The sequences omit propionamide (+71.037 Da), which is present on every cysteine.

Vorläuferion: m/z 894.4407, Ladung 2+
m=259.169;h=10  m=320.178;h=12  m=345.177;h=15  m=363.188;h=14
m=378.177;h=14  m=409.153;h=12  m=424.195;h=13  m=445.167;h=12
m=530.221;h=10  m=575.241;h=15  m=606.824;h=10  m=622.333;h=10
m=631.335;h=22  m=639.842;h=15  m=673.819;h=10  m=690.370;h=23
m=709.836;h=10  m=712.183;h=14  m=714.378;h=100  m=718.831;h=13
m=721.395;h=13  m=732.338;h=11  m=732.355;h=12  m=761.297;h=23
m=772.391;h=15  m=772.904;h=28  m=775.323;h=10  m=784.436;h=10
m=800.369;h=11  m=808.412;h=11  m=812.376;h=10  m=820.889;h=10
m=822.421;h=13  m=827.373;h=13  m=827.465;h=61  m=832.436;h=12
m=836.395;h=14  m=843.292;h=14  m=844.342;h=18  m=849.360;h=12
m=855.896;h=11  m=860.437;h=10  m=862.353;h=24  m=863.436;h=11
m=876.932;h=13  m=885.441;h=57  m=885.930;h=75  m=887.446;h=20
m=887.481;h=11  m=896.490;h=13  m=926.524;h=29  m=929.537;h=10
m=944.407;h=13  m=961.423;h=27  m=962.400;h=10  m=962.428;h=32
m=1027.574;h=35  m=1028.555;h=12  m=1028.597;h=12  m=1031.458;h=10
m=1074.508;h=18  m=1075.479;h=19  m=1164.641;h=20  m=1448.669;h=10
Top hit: CAYTNHTVLPEALER (confidence 99%)
Precursor error: -0.2 ppm
Matched intensity: 51%
Bond coverage: 7 of 14
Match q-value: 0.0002
Residues the ladder does not order: C1-Y3, P10-R15
Annotated peaks:
m=259.169;h=10 [?]  m=320.178;h=12 [?]  m=345.177;h=15 [?]  m=363.188;h=14 [?]
m=378.177;h=14 [?]  m=409.153;h=12 [b3]  m=424.195;h=13 [?]  m=445.167;h=12 [?]
m=530.221;h=10 [?]  m=575.241;h=15 [?]  m=606.824;h=10 [?]  m=622.333;h=10 [?]
m=631.335;h=22 [y11-17(2+)]  m=639.842;h=15 [y11(2+)]  m=673.819;h=10 [?]  m=690.370;h=23 [y12(2+)]
m=709.836;h=10 [?]  m=712.183;h=14 [?]  m=714.378;h=100 [y6]  m=718.831;h=13 [?]
m=721.395;h=13 [?]  m=732.338;h=11 [?]  m=732.355;h=12 [?]  m=761.297;h=23 [b6]
m=772.391;h=15 [?]  m=772.904;h=28 [?]  m=775.323;h=10 [?]  m=784.436;h=10 [?]
m=800.369;h=11 [?]  m=808.412;h=11 [?]  m=812.376;h=10 [?]  m=820.889;h=10 [?]
m=822.421;h=13 [?]  m=827.373;h=13 [?]  m=827.465;h=61 [y7]  m=832.436;h=12 [?]
m=836.395;h=14 [?]  m=843.292;h=14 [?]  m=844.342;h=18 [b7-18]  m=849.360;h=12 [?]
m=855.896;h=11 [?]  m=860.437;h=10 [?]  m=862.353;h=24 [b7]  m=863.436;h=11 [?]
m=876.932;h=13 [?]  m=885.441;h=57 [parent-18(2+)]  m=885.930;h=75 [parent-17(2+)]  m=887.446;h=20 [?]
m=887.481;h=11 [?]  m=896.490;h=13 [?]  m=926.524;h=29 [y8]  m=929.537;h=10 [?]
m=944.407;h=13 [b8-17]  m=961.423;h=27 [b8]  m=962.400;h=10 [?]  m=962.428;h=32 [b8 13C]
m=1027.574;h=35 [y9]  m=1028.555;h=12 [?]  m=1028.597;h=12 [?]  m=1031.458;h=10 [?]
m=1074.508;h=18 [b9]  m=1075.479;h=19 [?]  m=1164.641;h=20 [y10]  m=1448.669;h=10 [?]

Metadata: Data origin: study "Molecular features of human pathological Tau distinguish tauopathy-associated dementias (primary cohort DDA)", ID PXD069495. The sample originates from Homo sapiens. The digest was prepared with trypsin. The instrument in this experiment was timsTOF Pro.